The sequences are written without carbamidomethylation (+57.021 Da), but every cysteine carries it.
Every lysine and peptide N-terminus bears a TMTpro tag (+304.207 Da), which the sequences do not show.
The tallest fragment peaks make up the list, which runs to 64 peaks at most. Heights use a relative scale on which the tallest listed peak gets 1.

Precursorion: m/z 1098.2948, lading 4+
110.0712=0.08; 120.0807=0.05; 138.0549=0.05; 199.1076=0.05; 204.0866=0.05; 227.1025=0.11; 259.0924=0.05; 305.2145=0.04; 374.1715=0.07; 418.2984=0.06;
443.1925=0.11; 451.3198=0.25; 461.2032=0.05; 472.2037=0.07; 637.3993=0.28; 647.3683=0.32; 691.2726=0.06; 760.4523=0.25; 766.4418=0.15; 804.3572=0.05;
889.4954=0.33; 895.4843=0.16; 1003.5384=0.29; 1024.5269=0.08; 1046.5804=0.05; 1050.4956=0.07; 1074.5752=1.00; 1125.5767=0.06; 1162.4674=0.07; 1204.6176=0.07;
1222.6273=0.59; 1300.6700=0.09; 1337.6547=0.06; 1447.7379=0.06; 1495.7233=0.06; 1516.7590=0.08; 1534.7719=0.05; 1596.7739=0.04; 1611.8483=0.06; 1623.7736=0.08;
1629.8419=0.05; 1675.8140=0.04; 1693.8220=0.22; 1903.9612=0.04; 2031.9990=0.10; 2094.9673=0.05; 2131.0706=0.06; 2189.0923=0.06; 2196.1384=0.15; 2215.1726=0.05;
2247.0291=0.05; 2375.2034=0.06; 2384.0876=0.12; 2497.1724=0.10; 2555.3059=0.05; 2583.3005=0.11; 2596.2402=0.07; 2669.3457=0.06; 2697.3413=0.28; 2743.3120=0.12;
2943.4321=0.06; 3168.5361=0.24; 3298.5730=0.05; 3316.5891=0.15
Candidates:
- LNDLENAPEFSIFVLHACAHNPTGTDPTEEEWK (almost certain, 99%)
Mods: only the fixed ones; Theoretical neutral mass: 4389.1509 Da; Error: -0.2 ppm; Share of listed intensity explained: 87%; Cleavages seen: 28 of 32; Taxon: Rattus norvegicus; Specificity: one end was not made by the enzyme; Residues the ladder does not order: N2-D3, P8-E9, A19-H20, G24-T25
Fragment matches: y1 (451.3198); y2 (637.3993); y3 (766.4418); y4 (895.4843); y5 (1024.5269); y6 (1125.5767); y7 (1222.6273); y8 (1337.6547); y10 (1495.7233); y11 (1596.7739); y12 (1693.8220); y17 (2247.0291); y18 (2384.0876); y19 (2497.1724); y20 (2596.2402); y21 (2743.3120); y23 (2943.4321); y26 (3316.5891); b1 (418.2984); b3 (647.3683); b4 (760.4523); b5 (889.4954); b6 (1003.5384); b7 (1074.5752); b9 (1300.6700); b10 (1447.7379); b11 (1534.7719); b17 (2215.1726); b18 (2375.2034); b20 (2583.3005); b21 (2697.3413); b26 (3168.5361); y7-18 (1204.6176); y12-18 (1675.8140); y26-18 (3298.5730); b11-18 (1516.7590); b12-18 (1629.8419); a7 (1046.5804); a20 (2555.3059); a21 (2669.3457); internal PT (199.1076); internal PE (227.1025); internal EE (259.0924); internal PEF (374.1715); internal PEFS (461.2032); internal NDLE (472.2037); imm. H (110.0712); imm. F (120.0807); whole tag (305.2145)

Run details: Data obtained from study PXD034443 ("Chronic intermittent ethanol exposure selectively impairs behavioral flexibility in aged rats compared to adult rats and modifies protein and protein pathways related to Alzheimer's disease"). Sample origin: Rattus norvegicus. Experimental condition: material: hippocampus; time: aged (70 weeks old at start); tmt mix: ethanol gavage and water gavage rats; fraction: 24. The proteins underwent trypsin digestion. Tandem mass spectra were obtained on Q Exactive HF.